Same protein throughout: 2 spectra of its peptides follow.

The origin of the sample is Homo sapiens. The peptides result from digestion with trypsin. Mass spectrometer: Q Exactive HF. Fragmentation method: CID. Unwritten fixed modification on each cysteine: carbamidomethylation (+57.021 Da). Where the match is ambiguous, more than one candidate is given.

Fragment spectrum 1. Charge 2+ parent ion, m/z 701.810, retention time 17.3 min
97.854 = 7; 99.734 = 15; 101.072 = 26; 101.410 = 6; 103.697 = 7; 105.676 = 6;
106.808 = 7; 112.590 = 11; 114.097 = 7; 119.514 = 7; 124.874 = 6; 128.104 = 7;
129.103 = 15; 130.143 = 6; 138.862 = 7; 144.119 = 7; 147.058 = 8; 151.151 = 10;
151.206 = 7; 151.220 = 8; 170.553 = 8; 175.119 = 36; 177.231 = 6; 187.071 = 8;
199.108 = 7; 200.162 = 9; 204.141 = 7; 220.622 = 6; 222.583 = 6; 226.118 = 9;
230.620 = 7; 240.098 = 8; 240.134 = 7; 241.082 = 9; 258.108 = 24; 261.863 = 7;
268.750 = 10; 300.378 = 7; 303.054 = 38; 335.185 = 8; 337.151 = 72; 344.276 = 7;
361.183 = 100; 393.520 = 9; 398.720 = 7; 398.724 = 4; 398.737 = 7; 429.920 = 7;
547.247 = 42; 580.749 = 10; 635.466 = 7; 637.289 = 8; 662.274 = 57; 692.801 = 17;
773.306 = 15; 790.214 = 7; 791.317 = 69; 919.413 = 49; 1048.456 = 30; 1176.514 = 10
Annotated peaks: 175.119 is y1 +R, 361.183 is y3 +GE, 547.247 is y5 +AD, 662.274 is y6 +D, 791.317 is y7 +E, 919.413 is y8 +K, 1048.456 is y9 +E, 1176.514 is y10 +Q, 637.289 is y11^2+ +P, 773.306 is y7-18, 337.151 is b3-18, 199.108 is a2, 692.801 is prec-18^2+, 187.071 is internal-DA, 226.118 is internal-PQ, 240.098 is internal-QE-18, 258.108 is internal-QE, 101.072 is immonium Q
Leading candidate: EPQEKEDADGER (confident)

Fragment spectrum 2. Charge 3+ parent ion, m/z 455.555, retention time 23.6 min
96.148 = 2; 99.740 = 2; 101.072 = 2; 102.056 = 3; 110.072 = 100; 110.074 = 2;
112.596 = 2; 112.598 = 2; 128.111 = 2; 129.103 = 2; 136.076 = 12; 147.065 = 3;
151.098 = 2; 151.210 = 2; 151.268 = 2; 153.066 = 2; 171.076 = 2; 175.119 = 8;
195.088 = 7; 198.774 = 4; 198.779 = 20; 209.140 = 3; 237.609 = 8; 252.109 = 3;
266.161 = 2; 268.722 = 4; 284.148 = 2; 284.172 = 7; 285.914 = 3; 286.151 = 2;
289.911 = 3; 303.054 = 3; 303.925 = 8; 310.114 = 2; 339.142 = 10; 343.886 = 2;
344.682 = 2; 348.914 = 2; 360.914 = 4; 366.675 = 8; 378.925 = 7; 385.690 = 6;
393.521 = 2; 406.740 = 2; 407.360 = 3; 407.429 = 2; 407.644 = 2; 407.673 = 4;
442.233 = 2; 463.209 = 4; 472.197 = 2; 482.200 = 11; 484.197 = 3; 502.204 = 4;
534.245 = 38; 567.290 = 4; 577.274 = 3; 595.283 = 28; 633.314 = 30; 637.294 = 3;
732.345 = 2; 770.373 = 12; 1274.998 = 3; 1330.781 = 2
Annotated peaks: 175.119 is y1 +R, 463.209 is y3 +CQ, 534.245 is y4 +A, 633.314 is y5 +V, 770.373 is y6 +H, 385.690 is y6^2+, 442.233 is y7^2+ +L, 195.088 is b2 +HG, 310.114 is b3 +D, 482.200 is b5 +TA, 595.283 is b6 +L, 732.345 is b7 +H, 366.675 is b7^2+, 286.151 is y2-17, 577.274 is b6-18, 567.290 is a6, 101.072 is immonium Q, 110.072 is immonium H
Leading candidate: HGDTALHVACQR (confident)

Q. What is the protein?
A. NF-kappa-B inhibitor epsilon (NFKBIE, O00221).

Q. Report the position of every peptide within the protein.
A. EPQEKEDADGER (196-207), HGDTALHVACQR (326-337).

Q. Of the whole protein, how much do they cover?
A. 5%, that is 24 of 500 residues.